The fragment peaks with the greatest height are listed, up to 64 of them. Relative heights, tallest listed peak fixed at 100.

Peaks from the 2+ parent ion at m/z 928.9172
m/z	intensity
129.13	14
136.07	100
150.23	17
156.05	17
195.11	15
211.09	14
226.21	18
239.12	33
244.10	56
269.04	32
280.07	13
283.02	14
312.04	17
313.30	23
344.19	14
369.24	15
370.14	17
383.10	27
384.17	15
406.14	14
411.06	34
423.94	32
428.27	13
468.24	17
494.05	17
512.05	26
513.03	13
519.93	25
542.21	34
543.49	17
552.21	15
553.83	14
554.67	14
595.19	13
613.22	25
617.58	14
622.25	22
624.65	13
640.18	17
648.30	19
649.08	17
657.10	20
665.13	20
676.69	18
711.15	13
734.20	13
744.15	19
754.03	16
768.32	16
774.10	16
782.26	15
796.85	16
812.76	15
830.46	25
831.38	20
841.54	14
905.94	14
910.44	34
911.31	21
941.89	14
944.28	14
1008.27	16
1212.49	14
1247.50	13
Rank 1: AAMHTYSSPTVATQS[Phospho]PK
P(correct): 0.95
Next best: AAMHTYSSPTVAT[Phospho]QSPK, probability 0.05
Molecular formula: C76H122N21O29PS
Theoretical neutral mass: 1855.8176 Da
Precursor error: +1.2 ppm
Bonds covered: 6 of 16
Organism: Mus musculus
Labelled peaks under the best match: 136.07 is imm Y; 244.10 is y2; 383.10 is a4; 411.06 is y3 or b4; 494.05 is b5-H2O; 512.05 is b5; 542.21 is y5-H3PO4; 613.22 is y6-H3PO4; 640.18 is y5; 657.10 is b6-H2O; 711.15 is y6; 734.20 is a7; 744.15 is b7-H2O; 910.44 is y9-H3PO4; 911.31 is y8; 1008.27 is y9; 1247.50 is y12-H3PO4

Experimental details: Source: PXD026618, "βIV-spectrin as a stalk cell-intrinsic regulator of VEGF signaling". Taxon: Mus musculus. Conditions of this sample: material: endothelial cells; extract: phosphopeptide enrichment, TiO2. The mass spectrometer used for acquisition was Orbitrap Fusion Lumos. Low-resolution MS/MS; allow 0.5 m/z on fragment masses.